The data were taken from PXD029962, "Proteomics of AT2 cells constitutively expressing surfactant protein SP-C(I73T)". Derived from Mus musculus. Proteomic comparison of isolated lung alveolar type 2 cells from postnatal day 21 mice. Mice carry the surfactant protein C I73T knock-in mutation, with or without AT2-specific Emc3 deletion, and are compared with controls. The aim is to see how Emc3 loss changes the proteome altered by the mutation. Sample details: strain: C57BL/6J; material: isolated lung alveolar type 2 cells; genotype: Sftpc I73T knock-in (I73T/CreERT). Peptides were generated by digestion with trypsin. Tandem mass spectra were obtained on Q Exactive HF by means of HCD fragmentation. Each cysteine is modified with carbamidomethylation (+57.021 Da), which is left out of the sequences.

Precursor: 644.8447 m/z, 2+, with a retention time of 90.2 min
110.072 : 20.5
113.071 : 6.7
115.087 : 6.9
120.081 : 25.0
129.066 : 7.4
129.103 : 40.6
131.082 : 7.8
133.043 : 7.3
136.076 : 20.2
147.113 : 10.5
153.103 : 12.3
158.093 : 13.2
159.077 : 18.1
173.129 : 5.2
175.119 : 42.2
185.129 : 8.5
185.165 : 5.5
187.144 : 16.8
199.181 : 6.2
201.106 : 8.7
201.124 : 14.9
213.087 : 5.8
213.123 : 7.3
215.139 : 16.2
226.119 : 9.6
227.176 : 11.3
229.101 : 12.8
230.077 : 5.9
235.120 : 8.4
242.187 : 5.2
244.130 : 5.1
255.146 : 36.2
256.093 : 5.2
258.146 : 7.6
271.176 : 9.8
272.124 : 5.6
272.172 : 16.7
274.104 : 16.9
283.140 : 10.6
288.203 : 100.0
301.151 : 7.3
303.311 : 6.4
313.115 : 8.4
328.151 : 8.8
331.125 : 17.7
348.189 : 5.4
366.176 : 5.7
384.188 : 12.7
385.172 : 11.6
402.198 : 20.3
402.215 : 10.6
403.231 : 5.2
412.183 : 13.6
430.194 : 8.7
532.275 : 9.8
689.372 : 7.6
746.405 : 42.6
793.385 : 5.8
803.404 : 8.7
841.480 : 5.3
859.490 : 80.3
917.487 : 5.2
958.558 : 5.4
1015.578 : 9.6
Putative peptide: TGDGVITIEDLR
Match confidence: 0.99
Mods: none
Formula: C54H93N15O21
Theoretical neutral mass: 1287.6670 Da
Mass error: +6.0 ppm
Matched intensity: 52%
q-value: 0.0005
Protein's organism: Mus musculus
Order not fixed by the main ion series: T1-G2, T7-I8
Annotated peaks:
| m/z | ion |
|---|---|
| 131.082 | a_2+ |
| 158.093 | y_1-NH3+ |
| 159.077 | b_2+ |
| 175.119 | y_1+ |
| 187.144 | internal IT-CO |
| 215.139 | internal IT |
| 230.077 | internal GDG |
| 256.093 | b_3-H2O+ |
| 271.176 | y_2-NH3+ |
| 272.124 | internal DGV |
| 274.104 | b_3+ |
| 288.203 | y_2+ |
| 313.115 | b_4-H2O+ |
| 331.125 | b_4+ |
| 402.198 | a_5+ |
| 403.231 | y_3+ |
| 412.183 | b_5-H2O+ |
| 430.194 | b_5+ |
| 532.275 | y_4+ |
| 746.405 | y_6+ |
| 841.480 | y_7-H2O+ |
| 859.490 | y_7+ |
| 958.558 | y_8+ |
| 1015.578 | y_9+ |